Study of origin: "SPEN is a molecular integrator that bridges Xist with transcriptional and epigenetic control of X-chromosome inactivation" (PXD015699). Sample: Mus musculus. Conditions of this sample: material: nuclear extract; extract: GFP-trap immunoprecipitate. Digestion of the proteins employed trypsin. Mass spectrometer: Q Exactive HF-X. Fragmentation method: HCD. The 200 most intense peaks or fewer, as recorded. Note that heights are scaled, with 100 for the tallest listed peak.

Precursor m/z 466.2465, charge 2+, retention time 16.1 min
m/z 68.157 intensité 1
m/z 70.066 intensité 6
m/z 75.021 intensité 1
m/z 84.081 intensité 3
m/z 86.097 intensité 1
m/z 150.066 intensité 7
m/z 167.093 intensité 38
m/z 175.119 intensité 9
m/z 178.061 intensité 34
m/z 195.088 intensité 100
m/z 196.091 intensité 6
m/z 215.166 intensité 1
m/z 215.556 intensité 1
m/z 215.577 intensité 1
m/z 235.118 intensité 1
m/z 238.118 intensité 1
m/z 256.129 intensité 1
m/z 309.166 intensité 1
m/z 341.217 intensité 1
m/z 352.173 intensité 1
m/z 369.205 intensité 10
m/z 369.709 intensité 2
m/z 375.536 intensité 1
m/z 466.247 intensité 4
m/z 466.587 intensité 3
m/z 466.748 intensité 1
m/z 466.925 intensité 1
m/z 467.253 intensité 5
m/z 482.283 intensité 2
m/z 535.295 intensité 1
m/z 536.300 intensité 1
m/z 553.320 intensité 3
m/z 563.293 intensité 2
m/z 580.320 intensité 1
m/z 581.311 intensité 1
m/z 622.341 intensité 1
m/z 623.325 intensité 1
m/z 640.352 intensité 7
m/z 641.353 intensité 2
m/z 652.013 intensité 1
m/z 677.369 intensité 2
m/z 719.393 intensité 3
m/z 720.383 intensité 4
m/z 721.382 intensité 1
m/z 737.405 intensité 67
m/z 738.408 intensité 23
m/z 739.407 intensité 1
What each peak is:
ion	m/z
Imm-P	70.066
Imm-L/I	86.097
a2	167.093
y1	175.119
b2	195.088
b2+i	196.091
internal HP	235.118
internal PSA-18	238.118
internal PSA	256.129
y3-17	352.173
p(2+)	466.247
p(2+)+i	466.748
y4	482.283
a6	535.295
y5	553.320
b6	563.293
y6-18	622.341
y6-17	623.325
y6	640.352
y6+i	641.353
y7-18	719.393
y7-17	720.383
y7-17+i	721.382
y7	737.405
y7+i	738.408
y7+2i	739.407
Peptide matches:
1. GHPSAIGHR	0.99
Modifications: none
Theoretical neutral mass: 930.4784 Da
Cleavages seen: 6 of 8
Protein: Proline/serine-rich coiled-coil protein 1 (Psrc1, Q9D0P7)
Residues whose order the peaks leave open: G1-H2, G7-H8